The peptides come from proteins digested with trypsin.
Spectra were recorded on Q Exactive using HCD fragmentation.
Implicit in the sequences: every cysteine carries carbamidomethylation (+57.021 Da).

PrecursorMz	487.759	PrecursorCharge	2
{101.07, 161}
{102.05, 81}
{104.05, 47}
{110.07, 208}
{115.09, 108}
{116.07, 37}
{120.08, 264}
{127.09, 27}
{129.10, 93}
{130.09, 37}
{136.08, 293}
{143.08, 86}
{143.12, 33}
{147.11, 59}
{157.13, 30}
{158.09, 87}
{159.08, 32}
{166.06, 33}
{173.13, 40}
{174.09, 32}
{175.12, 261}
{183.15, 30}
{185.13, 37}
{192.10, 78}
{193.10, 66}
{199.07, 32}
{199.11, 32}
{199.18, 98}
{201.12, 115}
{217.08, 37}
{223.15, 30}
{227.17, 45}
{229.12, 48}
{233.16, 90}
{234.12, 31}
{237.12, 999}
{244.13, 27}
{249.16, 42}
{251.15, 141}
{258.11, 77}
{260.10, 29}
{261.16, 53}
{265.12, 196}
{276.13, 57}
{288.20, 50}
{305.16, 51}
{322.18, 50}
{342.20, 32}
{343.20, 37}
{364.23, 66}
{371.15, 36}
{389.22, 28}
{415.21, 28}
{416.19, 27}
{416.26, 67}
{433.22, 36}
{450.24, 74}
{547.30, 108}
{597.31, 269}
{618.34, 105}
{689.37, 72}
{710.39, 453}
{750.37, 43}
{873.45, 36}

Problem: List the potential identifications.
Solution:
1) TYLFQFR	99%

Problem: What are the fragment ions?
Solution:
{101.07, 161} imm Q
{102.05, 81} ?
{104.05, 47} ?
{110.07, 208} ?
{115.09, 108} ?
{116.07, 37} ?
{120.08, 264} imm F
{127.09, 27} ?
{129.10, 93} ?
{130.09, 37} ?
{136.08, 293} imm Y
{143.08, 86} ?
{143.12, 33} ?
{147.11, 59} ?
{157.13, 30} ?
{158.09, 87} y1-NH3
{159.08, 32} ?
{166.06, 33} ?
{173.13, 40} ?
{174.09, 32} ?
{175.12, 261} y1
{183.15, 30} ?
{185.13, 37} ?
{192.10, 78} ?
{193.10, 66} ?
{199.07, 32} ?
{199.11, 32} ?
{199.18, 98} ?
{201.12, 115} ?
{217.08, 37} ?
{223.15, 30} ?
{227.17, 45} ?
{229.12, 48} ?
{233.16, 90} int. LF-CO
{234.12, 31} ?
{237.12, 999} a2
{244.13, 27} ?
{249.16, 42} ?
{251.15, 141} ?
{258.11, 77} ?
{260.10, 29} ?
{261.16, 53} int. LF
{265.12, 196} b2
{276.13, 57} int. FQ
{288.20, 50} ?
{305.16, 51} y2-NH3
{322.18, 50} y2
{342.20, 32} ?
{343.20, 37} ?
{364.23, 66} ?
{371.15, 36} ?
{389.22, 28} int. LFQ
{415.21, 28} ?
{416.19, 27} ?
{416.26, 67} ?
{433.22, 36} y3-NH3
{450.24, 74} y3
{547.30, 108} ?
{597.31, 269} y4
{618.34, 105} ?
{689.37, 72} ?
{710.39, 453} y5
{750.37, 43} ?
{873.45, 36} ?

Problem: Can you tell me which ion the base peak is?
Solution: The signal at m/z 237.12 corresponds to a2, namely the first 2 residues (TY), charge 1+, minus CO.

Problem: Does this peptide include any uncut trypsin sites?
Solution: No missed cleavages.